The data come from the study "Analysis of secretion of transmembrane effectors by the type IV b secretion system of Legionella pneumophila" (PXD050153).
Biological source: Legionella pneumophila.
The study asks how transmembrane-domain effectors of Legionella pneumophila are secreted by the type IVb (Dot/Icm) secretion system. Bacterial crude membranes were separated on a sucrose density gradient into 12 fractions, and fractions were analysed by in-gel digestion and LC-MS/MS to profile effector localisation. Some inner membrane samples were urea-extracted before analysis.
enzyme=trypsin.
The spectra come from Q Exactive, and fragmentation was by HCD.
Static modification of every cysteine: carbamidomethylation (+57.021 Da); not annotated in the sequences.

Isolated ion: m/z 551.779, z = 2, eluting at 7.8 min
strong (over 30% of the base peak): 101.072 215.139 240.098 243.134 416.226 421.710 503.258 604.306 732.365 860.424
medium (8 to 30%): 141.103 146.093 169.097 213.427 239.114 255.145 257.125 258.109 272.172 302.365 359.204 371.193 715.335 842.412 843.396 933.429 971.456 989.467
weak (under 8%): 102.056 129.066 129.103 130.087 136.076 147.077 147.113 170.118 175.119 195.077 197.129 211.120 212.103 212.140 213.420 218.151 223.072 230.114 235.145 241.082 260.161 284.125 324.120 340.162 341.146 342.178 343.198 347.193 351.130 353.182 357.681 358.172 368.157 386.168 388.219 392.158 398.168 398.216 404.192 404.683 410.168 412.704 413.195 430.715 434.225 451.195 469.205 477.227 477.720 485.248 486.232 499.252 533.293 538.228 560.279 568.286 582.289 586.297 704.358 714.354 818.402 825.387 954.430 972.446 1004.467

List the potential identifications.
#1 IEQQTSGSPR (high)

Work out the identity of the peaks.
101.072 = imm Q | 102.056 = imm E | 175.119 = y1 | 212.103 = int QT-H2O | 215.139 = a2 | 230.114 = int QT | 240.098 = int EQ-H2O | 243.134 = b2 | 255.145 = y2-NH3 | 257.125 = int QQ | 258.109 = int EQ | 272.172 = y2 | 342.178 = y3-NH3 | 343.198 = a3 | 353.182 = b3-H2O | 357.681 = y7-H2O++ | 358.172 = y7-NH3++ | 359.204 = y3 | 368.157 = int EQQ-H2O | 371.193 = b3 | 386.168 = int EQQ | 398.216 = y4-H2O | 416.226 = y4 | 421.710 = y8-H2O++ | 430.715 = y8++ | 485.248 = y5-H2O | 486.232 = y5-NH3 | 499.252 = b4 | 503.258 = y5 | 582.289 = b5-H2O | 586.297 = y6-H2O | 604.306 = y6 | 714.354 = y7-H2O | 715.335 = y7-NH3 | 732.365 = y7 | 842.412 = y8-H2O | 843.396 = y8-NH3 | 860.424 = y8 | 971.456 = y9-H2O | 972.446 = y9-NH3 | 989.467 = y9

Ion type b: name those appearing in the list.
b2, b3 and b4.